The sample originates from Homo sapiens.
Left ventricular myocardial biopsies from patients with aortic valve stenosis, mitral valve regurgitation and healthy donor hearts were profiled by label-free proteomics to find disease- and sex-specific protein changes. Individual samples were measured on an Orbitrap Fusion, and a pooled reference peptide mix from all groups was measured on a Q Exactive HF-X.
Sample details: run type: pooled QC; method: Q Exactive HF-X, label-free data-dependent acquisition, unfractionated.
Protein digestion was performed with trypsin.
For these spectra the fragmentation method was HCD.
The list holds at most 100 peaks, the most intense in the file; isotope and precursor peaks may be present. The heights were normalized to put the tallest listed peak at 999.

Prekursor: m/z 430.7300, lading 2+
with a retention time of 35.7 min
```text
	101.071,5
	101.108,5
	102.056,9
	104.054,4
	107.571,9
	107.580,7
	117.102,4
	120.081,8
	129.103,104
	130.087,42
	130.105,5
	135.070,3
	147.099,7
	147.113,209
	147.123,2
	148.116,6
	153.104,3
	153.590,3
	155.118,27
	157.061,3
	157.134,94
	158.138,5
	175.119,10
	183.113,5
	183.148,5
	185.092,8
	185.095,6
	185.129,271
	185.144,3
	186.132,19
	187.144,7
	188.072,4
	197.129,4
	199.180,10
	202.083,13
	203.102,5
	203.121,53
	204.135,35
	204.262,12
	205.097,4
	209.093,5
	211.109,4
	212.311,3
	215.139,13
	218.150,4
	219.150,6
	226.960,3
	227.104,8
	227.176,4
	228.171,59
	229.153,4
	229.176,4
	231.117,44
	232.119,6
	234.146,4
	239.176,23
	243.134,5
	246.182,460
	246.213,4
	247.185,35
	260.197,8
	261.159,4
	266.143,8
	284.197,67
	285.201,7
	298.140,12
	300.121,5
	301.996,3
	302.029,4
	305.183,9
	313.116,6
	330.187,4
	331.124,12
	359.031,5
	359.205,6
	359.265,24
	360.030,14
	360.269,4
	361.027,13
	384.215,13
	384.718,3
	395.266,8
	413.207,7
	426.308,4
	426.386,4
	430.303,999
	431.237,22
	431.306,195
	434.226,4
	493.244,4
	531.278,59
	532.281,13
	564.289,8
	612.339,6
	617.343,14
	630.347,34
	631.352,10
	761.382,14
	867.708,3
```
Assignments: y1 at 147.113; y2 at 234.146; y3 at 305.183; y4 at 434.226; y5 at 531.278; y5++ at 266.143; y6 at 630.347; y7 at 761.382; b2 at 231.117; b3 at 330.187; y1-H2O at 129.103; y1-NH3 at 130.087; y6-H2O at 612.339; a2 at 203.121; int. PEA at 298.140; imm K at 101.108; imm E at 102.056; imm M at 104.054; y1-H2O 13C at 130.105; y1 13C at 148.116; b2 13C at 232.119; y5 13C at 532.281; y6 13C at 631.352
Hits: {"VMVPEASK": "almost certain, 99%"}
Modified residues: none; Precursor mass error: -2.2 ppm; Bonds covered: 7 of 7; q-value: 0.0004; From protein: Hydroxyacyl-thioester dehydratase type 2, mitochondrial (HTD2, P86397); Organism: Homo sapiens